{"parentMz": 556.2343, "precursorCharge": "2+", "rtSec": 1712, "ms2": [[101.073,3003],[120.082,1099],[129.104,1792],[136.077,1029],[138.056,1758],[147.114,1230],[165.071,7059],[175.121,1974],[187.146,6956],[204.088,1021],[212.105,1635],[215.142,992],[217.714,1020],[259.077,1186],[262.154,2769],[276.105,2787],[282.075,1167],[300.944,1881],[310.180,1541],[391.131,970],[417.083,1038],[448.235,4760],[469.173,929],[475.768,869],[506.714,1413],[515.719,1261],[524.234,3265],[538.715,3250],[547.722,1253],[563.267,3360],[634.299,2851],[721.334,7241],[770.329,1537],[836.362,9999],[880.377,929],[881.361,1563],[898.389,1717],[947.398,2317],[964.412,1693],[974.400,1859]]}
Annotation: 175.121 is y1; 262.154 is y2; 448.235 is y3; 563.267 is y4; 634.299 is y5; 721.334 is y6; 836.362 is y7; 276.105 is b2; 391.131 is b3; 947.398 is y8-NH3; 212.105 is b2-CH4SO; 259.077 is b2-NH3; 524.234 is precursor-CH4SO²⁺; 547.722 is precursor-NH3²⁺; 101.073 is immonium Q
Top hit: M[+15.9949]QDSADWSR
ID confidence: 99%
Mods: oxidation on M1; Elemental formula: C44H66N14O18S; Precursor mass error: +12.6 ppm; Intensity explained: 51%; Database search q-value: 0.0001; Precursor neutral mass: 1110.454 Da; Stretches of unproven order: M1-Q2

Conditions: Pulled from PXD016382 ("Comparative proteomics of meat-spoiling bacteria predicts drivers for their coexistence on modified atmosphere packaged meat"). Sample details: material: bacterial cells; medium: meat simulation medium; time: exponential growth phase. Proteins were cut into peptides with trypsin. The peptide ions were fragmented by HCD; the mass spectrometer was Q Exactive HF-X.